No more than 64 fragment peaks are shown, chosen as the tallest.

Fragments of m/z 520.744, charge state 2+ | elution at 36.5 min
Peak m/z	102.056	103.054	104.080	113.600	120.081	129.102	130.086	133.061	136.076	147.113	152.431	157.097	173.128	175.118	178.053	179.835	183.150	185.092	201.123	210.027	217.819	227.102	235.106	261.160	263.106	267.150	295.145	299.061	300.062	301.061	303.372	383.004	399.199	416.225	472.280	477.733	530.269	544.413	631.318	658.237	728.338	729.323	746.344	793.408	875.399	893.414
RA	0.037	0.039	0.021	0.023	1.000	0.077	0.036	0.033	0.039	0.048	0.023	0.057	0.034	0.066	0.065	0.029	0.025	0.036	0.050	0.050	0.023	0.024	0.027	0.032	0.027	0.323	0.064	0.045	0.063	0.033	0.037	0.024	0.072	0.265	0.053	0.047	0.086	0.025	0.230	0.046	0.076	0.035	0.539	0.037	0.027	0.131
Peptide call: FFDTNPSGR [99%]
Monoisotopic mass: 1039.4723 Da
Intensity explained: 72%
Backbone bonds with an ion: 6 of 8
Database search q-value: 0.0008
Ions assigned:
  120.081 imm F
  157.097 int(PS-CO)
  175.118 y1
  185.092 int(PS)
  267.150 a2
  295.145 b2
  399.199 y4-NH3
  416.225 y4
  530.269 y5
  631.318 y6
  728.338 y7-H2O
  729.323 y7-NH3
  746.344 y7
  875.399 y8-H2O
  893.414 y8

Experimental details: The protease here was trypsin. Spectra were recorded on Q Exactive using HCD fragmentation.